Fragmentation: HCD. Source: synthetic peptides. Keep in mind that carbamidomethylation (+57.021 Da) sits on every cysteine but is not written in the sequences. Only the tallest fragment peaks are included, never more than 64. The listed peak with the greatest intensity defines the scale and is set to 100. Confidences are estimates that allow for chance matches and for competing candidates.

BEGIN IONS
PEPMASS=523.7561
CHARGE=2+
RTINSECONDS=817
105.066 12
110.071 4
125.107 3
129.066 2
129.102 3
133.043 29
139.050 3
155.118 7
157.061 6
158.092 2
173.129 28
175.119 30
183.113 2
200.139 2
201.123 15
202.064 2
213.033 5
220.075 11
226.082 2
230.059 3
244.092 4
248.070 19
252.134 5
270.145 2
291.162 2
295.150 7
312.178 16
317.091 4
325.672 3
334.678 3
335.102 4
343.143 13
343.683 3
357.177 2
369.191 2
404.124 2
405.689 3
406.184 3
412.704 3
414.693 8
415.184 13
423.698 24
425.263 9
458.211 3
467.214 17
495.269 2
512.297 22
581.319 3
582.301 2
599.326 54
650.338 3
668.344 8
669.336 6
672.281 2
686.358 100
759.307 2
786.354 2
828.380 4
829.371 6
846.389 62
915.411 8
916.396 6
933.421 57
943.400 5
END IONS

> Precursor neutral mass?
Neutral mass: 1045.498 Da; formula: (m/z − 1.00728) × 2.

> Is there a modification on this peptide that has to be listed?
Nope.

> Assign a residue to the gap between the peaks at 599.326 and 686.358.
That is a gap of 87.032, so it matches serine (S) (residue mass 87.032).

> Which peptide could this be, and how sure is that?
LSCSSSLHR, probability 99%

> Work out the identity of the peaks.
175.12 = y1, 312.18 = y2, 425.26 = y3, 512.30 = y4, 599.33 = y5, 686.36 = y6, 343.68 = y6(2+), 846.39 = y7, 423.70 = y7(2+), 933.42 = y8, 467.21 = y8(2+), 201.12 = b2, 158.09 = y1-NH3, 295.15 = y2-NH3, 495.27 = y4-NH3, 581.32 = y5-H2O, 582.30 = y5-NH3, 291.16 = y5-H2O(2+), 668.34 = y6-H2O, 669.34 = y6-NH3, 334.68 = y6-H2O(2+), 828.38 = y7-H2O, 414.69 = y7-H2O(2+), 415.18 = y7-NH3(2+), 915.41 = y8-H2O, 916.40 = y8-NH3, 458.21 = y8-H2O(2+), 183.11 = b2-H2O, 343.14 = b3-H2O, 173.13 = a2, 220.08 = int(SC-CO), 230.06 = int(SC-H2O), 248.07 = int(SC), 317.09 = int(SCS-H2O), 335.10 = int(SCS), 110.07 = imm(H), 133.04 = imm(C(cam))